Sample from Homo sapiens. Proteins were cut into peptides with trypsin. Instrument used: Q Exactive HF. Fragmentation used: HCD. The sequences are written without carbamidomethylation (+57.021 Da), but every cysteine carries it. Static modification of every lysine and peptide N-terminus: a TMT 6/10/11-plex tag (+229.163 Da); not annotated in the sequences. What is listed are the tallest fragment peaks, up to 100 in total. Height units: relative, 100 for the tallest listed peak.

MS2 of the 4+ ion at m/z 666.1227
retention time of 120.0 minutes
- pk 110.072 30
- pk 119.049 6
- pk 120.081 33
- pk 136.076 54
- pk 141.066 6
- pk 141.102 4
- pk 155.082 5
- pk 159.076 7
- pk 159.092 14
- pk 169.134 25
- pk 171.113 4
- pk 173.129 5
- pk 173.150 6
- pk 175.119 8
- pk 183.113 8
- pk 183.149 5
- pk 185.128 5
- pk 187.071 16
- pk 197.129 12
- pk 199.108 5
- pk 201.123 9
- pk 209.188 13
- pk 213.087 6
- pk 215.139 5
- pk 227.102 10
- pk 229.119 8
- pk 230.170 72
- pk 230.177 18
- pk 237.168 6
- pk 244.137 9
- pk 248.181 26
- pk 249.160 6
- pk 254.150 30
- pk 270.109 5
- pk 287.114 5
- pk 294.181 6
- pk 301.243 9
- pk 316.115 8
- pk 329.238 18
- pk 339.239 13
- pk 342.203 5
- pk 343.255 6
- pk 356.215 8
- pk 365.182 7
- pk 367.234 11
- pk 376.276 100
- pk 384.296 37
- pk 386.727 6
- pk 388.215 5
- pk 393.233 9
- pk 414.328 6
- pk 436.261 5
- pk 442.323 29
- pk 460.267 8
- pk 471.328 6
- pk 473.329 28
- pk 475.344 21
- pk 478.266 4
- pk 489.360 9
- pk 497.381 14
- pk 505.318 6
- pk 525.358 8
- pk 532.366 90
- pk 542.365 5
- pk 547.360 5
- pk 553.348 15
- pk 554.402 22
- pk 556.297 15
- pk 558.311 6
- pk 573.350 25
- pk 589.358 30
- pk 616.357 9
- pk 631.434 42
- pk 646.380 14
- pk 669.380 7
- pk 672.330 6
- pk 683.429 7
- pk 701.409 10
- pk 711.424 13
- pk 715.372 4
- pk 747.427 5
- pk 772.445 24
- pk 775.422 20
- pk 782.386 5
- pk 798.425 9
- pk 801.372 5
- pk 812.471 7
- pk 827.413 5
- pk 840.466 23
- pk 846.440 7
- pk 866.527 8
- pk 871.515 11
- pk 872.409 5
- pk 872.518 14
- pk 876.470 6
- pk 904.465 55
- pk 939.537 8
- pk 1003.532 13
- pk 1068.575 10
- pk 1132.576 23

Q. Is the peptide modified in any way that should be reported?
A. Yes. Modification entry: oxidation on M3.

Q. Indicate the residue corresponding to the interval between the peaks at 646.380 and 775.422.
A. Peak-to-peak difference 129.042; matches glutamate (E), residue mass 129.043.

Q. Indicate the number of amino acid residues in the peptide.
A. A total of 22 residues.

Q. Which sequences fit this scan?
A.
#1 VIM[Oxidation]GEEVEPVGLMTGSGVVGVK (0.99)

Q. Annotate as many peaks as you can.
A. 230.17 [intact tag], 254.15 [int PVG], 301.24 [a1], 316.12 [int GEE], 329.24 [b1], 367.23 [int PVGL], 376.28 [y1], 414.33 [a2], 442.32 [b2], 475.34 [y2], 525.36 [b3-CH4SO], 532.37 [y3], 589.36 [b3], 631.43 [y4], 646.38 [b4], 711.42 [b5-CH4SO], 747.43 [a5], 775.42 [b5], 840.47 [b6-CH4SO], 876.47 [a6], 904.47 [b6], 939.54 [b7-CH4SO], 1003.53 [b7], 1068.58 [b8-CH4SO], 1132.58 [b8]